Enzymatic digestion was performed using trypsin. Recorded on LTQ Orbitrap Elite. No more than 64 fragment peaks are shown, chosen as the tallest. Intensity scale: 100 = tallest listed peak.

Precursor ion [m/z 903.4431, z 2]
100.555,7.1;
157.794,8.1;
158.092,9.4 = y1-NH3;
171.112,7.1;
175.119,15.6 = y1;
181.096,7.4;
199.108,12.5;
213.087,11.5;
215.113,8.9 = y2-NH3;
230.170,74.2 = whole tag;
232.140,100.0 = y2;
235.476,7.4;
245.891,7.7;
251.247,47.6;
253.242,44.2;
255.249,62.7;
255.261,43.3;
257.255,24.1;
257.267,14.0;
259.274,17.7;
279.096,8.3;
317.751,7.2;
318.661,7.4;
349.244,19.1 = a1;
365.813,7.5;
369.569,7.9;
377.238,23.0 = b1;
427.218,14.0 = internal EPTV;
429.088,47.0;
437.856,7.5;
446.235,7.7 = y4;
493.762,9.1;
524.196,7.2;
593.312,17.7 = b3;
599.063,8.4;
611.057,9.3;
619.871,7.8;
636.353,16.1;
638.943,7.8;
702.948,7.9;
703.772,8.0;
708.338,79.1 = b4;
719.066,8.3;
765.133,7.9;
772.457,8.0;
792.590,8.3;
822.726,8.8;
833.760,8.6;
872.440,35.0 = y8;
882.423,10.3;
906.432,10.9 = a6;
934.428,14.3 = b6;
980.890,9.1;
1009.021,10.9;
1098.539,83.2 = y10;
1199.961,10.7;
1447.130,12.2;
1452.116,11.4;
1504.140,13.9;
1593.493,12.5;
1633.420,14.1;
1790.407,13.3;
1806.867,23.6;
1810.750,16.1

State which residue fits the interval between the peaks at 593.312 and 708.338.
Here the gap is 115.026, a match for aspartate (D) with its residue mass of 115.027.

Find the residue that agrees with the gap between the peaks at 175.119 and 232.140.
The distance between the peaks is 57.021, which fits the residue mass of glycine (G), 57.021.

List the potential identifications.
  (tmt)-FTDDPEPTVEVN(deam)GR	99%

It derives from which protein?
Glutathione reductase (A0A3Q2DLQ3), residues 142 to 155.

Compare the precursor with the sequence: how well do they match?
The computed m/z is 903.4414; the error is therefore +1.9 ppm.

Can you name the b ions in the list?
b1, b3, b4 and b6.

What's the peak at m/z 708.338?
The peak at m/z 708.338 is the ion b4, which here means the first 4 residues (FTDD), charge 1+.